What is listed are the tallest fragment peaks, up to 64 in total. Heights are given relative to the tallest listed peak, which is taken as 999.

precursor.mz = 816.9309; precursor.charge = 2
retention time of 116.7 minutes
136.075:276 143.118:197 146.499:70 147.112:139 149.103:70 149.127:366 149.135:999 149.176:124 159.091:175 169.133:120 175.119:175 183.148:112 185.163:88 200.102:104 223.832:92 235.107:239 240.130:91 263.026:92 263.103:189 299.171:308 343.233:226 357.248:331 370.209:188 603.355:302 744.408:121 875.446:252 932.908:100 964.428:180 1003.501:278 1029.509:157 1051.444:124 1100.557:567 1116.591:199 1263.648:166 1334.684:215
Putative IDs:
1. AVQAFLQMC(+57.02)NLPIK - secure, 99%
Elemental formula: C73H121N19O19S2
Theoretical neutral mass: 1631.8528 Da
Matched intensity: 32%
Backbone bonds with an ion: 8 of 13
Stretches of unproven order: A1-Q3, C9-L11, P12-I13
Interpreted peaks:
136.075:276 [none] 143.118:197 [a2] 146.499:70 [none] 147.112:139 [y1] 149.103:70 [none] 149.127:366 [none] 149.135:999 [none] 149.176:124 [none] 159.091:175 [none] 169.133:120 [none] 175.119:175 [none] 183.148:112 [none] 185.163:88 [none] 200.102:104 [none] 223.832:92 [none] 235.107:239 [none] 240.130:91 [none] 263.026:92 [none] 263.103:189 [none] 299.171:308 [b3] 343.233:226 [none] 357.248:331 [y3] 370.209:188 [b4] 603.355:302 [none] 744.408:121 [y6] 875.446:252 [y7] 932.908:100 [none] 964.428:180 [none] 1003.501:278 [y8] 1029.509:157 [none] 1051.444:124 [none] 1100.557:567 [none] 1116.591:199 [y9] 1263.648:166 [y10] 1334.684:215 [y11]

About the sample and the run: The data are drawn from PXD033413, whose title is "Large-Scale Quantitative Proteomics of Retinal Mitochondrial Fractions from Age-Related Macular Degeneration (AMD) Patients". In terms of species, the sample is from Homo sapiens. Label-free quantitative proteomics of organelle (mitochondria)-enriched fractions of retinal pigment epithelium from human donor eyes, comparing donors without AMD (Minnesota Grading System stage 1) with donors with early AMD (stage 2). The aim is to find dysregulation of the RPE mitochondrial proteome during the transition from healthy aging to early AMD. Sample details: material: retinal pigment epithelium, organelle-enriched fraction; clinical group: early AMD (Minnesota Grading System stage 2). The protease used was trypsin. Mass spectrometer used: Orbitrap Fusion Lumos.